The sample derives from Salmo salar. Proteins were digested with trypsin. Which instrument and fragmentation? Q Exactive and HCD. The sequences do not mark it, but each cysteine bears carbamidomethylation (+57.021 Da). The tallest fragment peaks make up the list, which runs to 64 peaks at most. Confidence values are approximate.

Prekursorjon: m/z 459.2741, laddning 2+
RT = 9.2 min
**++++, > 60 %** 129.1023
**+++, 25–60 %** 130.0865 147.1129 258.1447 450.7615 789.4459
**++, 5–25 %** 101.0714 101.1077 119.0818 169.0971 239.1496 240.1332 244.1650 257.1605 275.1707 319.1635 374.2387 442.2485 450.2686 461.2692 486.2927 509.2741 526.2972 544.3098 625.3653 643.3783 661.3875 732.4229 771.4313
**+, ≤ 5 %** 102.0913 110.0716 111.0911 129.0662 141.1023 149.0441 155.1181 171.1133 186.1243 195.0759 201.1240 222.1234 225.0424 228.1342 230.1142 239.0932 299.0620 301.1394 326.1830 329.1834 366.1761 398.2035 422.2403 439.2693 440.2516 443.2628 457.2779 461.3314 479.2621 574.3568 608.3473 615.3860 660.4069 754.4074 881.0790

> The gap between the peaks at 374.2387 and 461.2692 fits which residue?
Gap 87.0305: serine (S), residue mass 87.0320.

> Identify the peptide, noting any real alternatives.
KGASLSVQK
Assignment confidence: high
Not ruled out: none close

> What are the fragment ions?
147.1129 (y1) | 275.1707 (y2) | 374.2387 (y3) | 461.2692 (y4) | 574.3568 (y5) | 661.3875 (y6) | 732.4229 (y7) | 789.4459 (y8) | 186.1243 (b2) | 257.1605 (b3) | 457.2779 (b5) | 544.3098 (b6) | 643.3783 (b7) | 771.4313 (b8) | 129.1023 (y1-H2O) | 130.0865 (y1-NH3) | 258.1447 (y2-NH3) | 443.2628 (y4-H2O) | 169.0971 (b2-NH3) | 239.1496 (b3-H2O) | 240.1332 (b3-NH3) | 326.1830 (b4-H2O) | 439.2693 (b5-H2O) | 440.2516 (b5-NH3) | 526.2972 (b6-H2O) | 625.3653 (b7-H2O) | 754.4074 (b8-NH3) | 101.1077 (a1) | 615.3860 (a7) | 450.2686 (parent-H2O^2+) | 450.7615 (parent-NH3^2+) | 129.0662 (GA internal) | 201.1240 (SL internal) | 228.1342 (VQ internal) | 329.1834 (GASL internal) | 101.0714 (immonium Q)

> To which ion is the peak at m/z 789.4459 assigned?
m/z 789.4459: y8, the last 8 residues (GASLSVQK), charge 1+.

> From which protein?
Apolipoprotein B-100 (apoba, A0A1S3SQ44), residues 504 to 512.

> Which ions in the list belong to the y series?
y1, y2, y3, y4, y5, y6, y7 and y8.

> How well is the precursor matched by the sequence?
Error -0.6 ppm vs. calculated m/z 459.2744.